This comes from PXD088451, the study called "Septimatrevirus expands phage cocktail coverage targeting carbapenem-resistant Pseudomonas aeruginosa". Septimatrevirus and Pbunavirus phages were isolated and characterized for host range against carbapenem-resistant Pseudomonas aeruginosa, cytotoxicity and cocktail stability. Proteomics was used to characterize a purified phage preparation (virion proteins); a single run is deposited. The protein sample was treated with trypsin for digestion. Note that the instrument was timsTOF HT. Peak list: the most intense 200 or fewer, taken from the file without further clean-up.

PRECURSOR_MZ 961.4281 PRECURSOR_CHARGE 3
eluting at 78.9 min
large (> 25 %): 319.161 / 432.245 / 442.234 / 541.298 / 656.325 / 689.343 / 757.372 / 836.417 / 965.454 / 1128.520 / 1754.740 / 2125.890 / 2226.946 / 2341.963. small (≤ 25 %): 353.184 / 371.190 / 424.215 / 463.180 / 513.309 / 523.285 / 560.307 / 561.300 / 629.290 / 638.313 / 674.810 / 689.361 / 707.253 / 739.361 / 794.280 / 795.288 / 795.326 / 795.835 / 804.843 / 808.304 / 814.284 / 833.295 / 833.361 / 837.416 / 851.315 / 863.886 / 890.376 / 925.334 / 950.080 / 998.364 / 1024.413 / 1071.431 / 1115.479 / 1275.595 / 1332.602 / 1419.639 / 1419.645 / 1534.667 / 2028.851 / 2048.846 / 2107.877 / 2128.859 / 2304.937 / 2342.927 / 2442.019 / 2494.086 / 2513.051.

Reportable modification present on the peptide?
No modification to report.

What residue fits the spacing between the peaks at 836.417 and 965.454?
The spacing of 129.037 matches glutamate (E), whose residue mass is 129.043.

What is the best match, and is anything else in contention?
- EIQAVDTPSYDEDSGFYEFEQLDGK (confidence 99%)

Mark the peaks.
319.161 is y3, 432.245 is y4, 560.307 is y5, 689.343 is y6, 836.417 is y7, 965.454 is y8, 1128.520 is y9, 1275.595 is y10, 1332.602 is y11, 1419.645 is y12, 1534.667 is y13, 2028.851 is y17, 2125.890 is y18, 2226.946 is y19, 2341.963 is y20, 371.190 is b3, 442.234 is b4, 541.298 is b5, 656.325 is b6, 757.372 is b7, 1754.740 is b16, 629.290 is y10-H2O²⁺, 2107.877 is y18-H2O, 2494.086 is y22-H2O, 353.184 is b3-H2O, 424.215 is b4-H2O, 523.285 is b5-H2O, 638.313 is b6-H2O, 739.361 is b7-H2O, 2304.937 is b20-H2O, 463.180 is PSYD internal, 707.253 is PSYDED internal, 837.416 is y7 iso1

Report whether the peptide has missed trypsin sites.
None were missed.

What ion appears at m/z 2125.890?
Peak at m/z 2125.890, assigned y18: the last 18 residues (PSYDEDSGFYEFEQLDGK), charge 1+.

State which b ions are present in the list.
b3, b4, b5, b6, b7 and b16.

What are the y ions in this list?
y3, y4, y5, y6, y7, y8, y9, y10, y11, y12, y13, y17, y18, y19 and y20.